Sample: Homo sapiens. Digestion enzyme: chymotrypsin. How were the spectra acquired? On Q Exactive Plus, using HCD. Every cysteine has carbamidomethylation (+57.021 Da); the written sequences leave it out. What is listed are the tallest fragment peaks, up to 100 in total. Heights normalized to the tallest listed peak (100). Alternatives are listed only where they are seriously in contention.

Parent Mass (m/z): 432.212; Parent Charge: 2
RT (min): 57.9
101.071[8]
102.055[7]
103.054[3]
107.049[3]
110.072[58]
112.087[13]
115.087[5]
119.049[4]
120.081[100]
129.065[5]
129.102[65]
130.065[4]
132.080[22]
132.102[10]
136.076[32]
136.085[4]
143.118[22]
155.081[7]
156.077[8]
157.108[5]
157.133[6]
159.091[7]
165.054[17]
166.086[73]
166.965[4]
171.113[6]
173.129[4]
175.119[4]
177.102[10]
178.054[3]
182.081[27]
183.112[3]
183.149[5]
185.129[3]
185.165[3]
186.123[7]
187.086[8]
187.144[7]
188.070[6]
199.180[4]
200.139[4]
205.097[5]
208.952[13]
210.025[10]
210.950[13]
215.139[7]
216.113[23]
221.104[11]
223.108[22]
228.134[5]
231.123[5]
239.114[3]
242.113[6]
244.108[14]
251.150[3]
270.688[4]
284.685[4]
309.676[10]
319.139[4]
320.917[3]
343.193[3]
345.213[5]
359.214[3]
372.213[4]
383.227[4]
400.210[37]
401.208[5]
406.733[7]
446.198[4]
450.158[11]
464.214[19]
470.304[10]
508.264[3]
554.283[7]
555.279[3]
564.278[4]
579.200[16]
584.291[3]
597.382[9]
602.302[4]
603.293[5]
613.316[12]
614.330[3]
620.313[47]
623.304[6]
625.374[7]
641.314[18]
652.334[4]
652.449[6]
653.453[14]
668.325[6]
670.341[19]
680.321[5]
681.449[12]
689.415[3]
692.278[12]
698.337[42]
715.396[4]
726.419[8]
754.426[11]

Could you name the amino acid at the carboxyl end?
Phenylalanine, written F.

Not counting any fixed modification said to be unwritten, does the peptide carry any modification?
Modifications to report: none.

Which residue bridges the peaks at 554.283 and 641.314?
The peaks are 87.031 apart, matching serine (S) with residue mass 87.032.

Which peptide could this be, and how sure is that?
1. GWRPGSGF 0.99

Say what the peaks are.
immonium R-NH3 = 112.087; immonium F = 120.081; immonium W = 159.091; y1 = 166.086; y2-H2O = 205.097; a2 = 216.113; y2 = 223.108; int. PGS = 242.113; b2 = 244.108; a3 = 372.213; b3 = 400.210; y5 = 464.214; b5 = 554.283; y6-H2O = 602.302; y6-NH3 = 603.293; a6 = 613.316; y6 = 620.313; b6-H2O = 623.304; b6 = 641.314; a7 = 670.341; b7-H2O = 680.321; b7 = 698.337

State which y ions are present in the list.
y1, y2, y5 and y6.

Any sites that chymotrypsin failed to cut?
1, after W2.

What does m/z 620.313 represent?
For m/z 620.313, the assignment is y6: the last 6 residues (RPGSGF), charge 1+.